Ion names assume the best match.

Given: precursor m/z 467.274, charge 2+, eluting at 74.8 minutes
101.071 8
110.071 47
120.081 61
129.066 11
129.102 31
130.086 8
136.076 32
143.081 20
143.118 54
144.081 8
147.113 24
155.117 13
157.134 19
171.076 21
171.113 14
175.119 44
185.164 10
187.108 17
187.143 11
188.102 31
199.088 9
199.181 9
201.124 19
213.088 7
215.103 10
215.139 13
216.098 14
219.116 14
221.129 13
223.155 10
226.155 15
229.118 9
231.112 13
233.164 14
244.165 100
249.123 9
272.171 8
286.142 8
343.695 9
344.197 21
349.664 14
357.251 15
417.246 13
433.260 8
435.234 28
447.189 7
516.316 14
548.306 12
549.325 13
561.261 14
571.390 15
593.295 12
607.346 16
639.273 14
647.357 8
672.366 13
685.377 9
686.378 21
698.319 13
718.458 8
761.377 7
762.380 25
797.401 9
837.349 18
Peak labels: y1 at 147.113, y2 at 244.165, y3 at 357.251, y5 at 571.390, y6 at 718.458, b2 at 216.098, y1-H2O at 129.102, y1-NH3 at 130.086, y2-H2O at 226.155, b4-NH3 at 447.189, b6-H2O at 672.366, a2 at 188.102, imm(F) at 120.081
Candidates:
* NTFTLLPK	secure, 98%
PTMs: none; Calculated mass: 932.5331 Da; Explained intensity: 30%; Source protein: ABC-type transporter, periplasmic component (Rmet_3513, Q1LHJ1); Order not shown by the fragments: N1-T2, T4-L5

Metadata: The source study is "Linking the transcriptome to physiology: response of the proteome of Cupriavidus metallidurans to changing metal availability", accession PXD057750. The sample was sourced from Cupriavidus metallidurans CH34. The peptides result from digestion with trypsin. The mass spectrometer used was Orbitrap Exploris 480, with HCD as the fragmentation method.